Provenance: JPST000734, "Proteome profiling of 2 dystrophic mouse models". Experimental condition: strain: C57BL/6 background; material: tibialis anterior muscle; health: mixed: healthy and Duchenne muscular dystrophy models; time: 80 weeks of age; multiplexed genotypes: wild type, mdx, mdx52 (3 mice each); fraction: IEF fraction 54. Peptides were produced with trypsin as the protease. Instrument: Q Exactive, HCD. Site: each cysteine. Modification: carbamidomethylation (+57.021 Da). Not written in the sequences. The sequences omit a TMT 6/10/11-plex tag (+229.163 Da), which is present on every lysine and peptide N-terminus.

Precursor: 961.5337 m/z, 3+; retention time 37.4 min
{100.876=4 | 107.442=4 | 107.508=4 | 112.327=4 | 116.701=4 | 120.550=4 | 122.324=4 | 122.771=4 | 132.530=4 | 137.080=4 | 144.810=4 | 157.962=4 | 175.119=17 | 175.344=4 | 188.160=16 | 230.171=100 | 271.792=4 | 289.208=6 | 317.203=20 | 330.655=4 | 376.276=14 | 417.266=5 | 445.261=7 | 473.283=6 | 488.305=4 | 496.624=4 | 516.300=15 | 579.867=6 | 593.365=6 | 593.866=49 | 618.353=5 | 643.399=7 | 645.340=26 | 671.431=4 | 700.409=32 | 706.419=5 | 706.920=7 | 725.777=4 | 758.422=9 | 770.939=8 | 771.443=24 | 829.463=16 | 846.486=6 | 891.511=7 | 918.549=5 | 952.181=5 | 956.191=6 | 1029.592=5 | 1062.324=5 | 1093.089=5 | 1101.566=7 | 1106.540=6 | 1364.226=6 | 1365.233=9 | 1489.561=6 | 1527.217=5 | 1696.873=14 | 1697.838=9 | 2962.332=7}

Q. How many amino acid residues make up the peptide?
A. Number of residues: 22.

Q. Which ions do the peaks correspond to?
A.
y1 +R	175.119
y4 +AQV	473.283
y6 +QV	700.409
y10	1101.566
y15	1696.873
b1 +S	317.203
b2 +Q	445.261
b3 +A	516.300
b4 +E	645.340
b5 +L	758.422
b6 +A	829.463
b7 2+ +K	593.866
b9 2+ +PQ	706.419
b10 2+ +E	770.939
b12 2+ +LQ	891.511
a1	289.208
a2	417.266
a3	488.305
int ELAK	671.431
whole tag	230.171
b9 2+ M+1	706.920

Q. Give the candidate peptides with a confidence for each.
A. {"SQAELAKPQELQASQDQVAQVR": "high"}

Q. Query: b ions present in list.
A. b1, b2, b3, b4, b5, b6, b7, b9, b10 and b12.

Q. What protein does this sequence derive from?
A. Pericentrin (Pcnt, P48725), residues 859 to 880.

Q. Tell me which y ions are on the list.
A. y1, y4, y6, y10 and y15.